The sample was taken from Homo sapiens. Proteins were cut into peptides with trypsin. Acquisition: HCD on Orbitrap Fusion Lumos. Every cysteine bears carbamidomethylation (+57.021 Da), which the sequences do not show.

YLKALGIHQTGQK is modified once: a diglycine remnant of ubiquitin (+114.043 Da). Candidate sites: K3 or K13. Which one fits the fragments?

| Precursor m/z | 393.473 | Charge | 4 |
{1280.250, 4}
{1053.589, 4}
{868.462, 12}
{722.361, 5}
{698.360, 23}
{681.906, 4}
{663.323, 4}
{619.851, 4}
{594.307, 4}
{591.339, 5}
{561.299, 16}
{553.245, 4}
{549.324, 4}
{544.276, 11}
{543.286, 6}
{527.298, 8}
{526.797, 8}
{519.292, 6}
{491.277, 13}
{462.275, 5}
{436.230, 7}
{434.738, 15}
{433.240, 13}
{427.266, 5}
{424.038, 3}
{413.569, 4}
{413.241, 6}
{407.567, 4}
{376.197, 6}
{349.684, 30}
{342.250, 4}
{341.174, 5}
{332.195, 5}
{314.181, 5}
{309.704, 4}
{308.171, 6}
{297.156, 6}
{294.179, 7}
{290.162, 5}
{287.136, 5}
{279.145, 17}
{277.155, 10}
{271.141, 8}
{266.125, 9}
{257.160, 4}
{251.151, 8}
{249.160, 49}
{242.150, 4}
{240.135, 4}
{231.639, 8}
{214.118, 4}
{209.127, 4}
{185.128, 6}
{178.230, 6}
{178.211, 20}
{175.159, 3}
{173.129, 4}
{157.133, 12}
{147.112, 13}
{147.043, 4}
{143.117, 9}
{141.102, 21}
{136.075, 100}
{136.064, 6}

K3 is the modified position, so the peptide reads YLK(gg)ALGIHQTGQK. Ion(s) y6 2+ at 349.684, y5 at 561.299 and y6 at 698.360: match for K3, no match for K13.

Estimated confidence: 0.99
Peak assignments:
- 136.08: imm(Y)
- 249.16: a2
- 349.68: y6 2+
- 698.36: y6
- 561.30: y5
- 434.74: y8 2+
- 433.24: y4
- 147.11: y1
- 491.28: y9 2+
- 157.13: internal AL-CO
- 868.46: y8
- 544.28: y5-NH3
- 277.16: b2
- 266.13: internal HQ
- 251.15: internal IH
- 527.30: y10 2+ M+1
- 526.80: y10 2+
- 436.23: internal GIHQ
- 185.13: internal AL
- 543.29: y5-H2O
- 308.17: internal GIH
- 519.29: b3
- 314.18: y3-H2O
- 332.20: y3
- 287.14: internal QTG
- 427.27: internal LK(gg)A
- 290.16: y8 3+
- 341.17: y6-NH3 2+
- 257.16: y2-H2O
- 242.15: internal ALG